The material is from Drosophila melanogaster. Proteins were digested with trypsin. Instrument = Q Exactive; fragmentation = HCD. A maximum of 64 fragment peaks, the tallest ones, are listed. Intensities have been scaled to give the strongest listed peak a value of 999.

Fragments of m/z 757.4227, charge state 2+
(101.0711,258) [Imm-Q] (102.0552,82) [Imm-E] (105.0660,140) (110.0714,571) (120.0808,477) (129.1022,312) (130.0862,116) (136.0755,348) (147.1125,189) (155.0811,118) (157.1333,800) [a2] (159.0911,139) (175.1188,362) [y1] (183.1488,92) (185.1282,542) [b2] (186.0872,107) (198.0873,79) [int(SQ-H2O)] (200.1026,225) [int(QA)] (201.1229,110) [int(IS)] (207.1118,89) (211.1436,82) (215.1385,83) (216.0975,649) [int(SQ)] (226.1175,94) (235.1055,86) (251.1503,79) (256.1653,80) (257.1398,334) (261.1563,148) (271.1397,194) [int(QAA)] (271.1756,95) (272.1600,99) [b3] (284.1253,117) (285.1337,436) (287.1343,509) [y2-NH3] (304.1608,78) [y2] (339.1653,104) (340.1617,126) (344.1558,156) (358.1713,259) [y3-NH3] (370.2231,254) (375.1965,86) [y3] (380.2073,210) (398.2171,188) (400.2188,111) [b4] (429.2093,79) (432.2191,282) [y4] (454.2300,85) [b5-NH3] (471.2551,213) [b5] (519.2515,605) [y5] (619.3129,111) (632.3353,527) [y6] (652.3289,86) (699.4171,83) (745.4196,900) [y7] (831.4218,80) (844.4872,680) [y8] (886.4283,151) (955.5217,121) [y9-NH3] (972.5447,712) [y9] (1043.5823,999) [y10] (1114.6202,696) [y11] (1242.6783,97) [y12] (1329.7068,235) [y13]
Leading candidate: AISQAAQVLLSGAER
Confidence in the match: 99%
Also possible: -
Elemental formula: C64H112N20O22
Calculated monoisotopic mass: 1512.8260 Da
Share of listed intensity explained: 64%
Backbone bonds with an ion: 13 of 14
Organism: Drosophila melanogaster
Neutral mass: 1512.831 Da